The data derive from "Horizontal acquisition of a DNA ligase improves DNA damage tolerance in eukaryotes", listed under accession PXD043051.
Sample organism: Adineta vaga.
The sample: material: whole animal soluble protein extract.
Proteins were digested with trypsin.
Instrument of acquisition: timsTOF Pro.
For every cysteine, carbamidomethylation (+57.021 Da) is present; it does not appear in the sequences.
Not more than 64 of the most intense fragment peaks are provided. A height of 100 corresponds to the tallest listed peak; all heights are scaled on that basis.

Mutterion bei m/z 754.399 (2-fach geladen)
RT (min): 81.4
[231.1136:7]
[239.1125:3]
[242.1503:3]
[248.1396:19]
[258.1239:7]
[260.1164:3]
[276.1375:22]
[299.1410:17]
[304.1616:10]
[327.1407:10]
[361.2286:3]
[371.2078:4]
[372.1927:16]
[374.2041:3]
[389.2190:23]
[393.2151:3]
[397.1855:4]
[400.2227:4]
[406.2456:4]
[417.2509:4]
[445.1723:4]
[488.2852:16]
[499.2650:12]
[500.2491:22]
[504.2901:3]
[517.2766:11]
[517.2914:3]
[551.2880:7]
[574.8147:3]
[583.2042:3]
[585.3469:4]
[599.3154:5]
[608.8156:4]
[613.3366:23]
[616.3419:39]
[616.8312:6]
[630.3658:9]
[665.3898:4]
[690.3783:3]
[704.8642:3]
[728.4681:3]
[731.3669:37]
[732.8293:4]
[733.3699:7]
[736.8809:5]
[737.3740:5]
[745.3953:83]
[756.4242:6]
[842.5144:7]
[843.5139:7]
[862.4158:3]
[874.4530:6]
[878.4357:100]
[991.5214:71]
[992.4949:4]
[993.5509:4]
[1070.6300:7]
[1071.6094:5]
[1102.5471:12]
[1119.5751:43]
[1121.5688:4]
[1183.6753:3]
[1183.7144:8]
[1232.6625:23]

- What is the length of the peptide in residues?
  12 amino acid residues.

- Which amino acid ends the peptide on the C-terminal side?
  Arginine, symbol R.

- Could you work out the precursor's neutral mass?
  1506.783 Da, the result of (m/z minus 1.00728) times 2.

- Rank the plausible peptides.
    QFLQLFDQALER (0.99)

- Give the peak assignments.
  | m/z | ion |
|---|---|
| 242.15 | int. LQ |
| 248.14 | a2 |
| 258.12 | b2-H2O |
| 276.14 | b2 |
| 304.16 | y2 |
| 361.23 | a3 |
| 371.21 | b3-H2O |
| 372.19 | b3-NH3 |
| 389.22 | b3 |
| 400.22 | y3-NH3 |
| 417.25 | y3 |
| 488.29 | y4 |
| 499.27 | b4-H2O |
| 500.25 | b4-NH3 |
| 517.28 | b4 |
| 551.29 | y9-H2O++ |
| 599.32 | y5-NH3 |
| 613.34 | b5-NH3 |
| 616.34 | y5 |
| 616.83 | y10++ |
| 630.37 | b5 |
| 690.38 | y11++ |
| 731.37 | y6 |
| 745.40 | parent-H2O++ |
| 874.45 | b7-H2O |
| 878.44 | y7 |
| 991.52 | y8 |
| 1102.55 | y9-NH3 |
| 1119.58 | y9 |
| 1232.66 | y10 |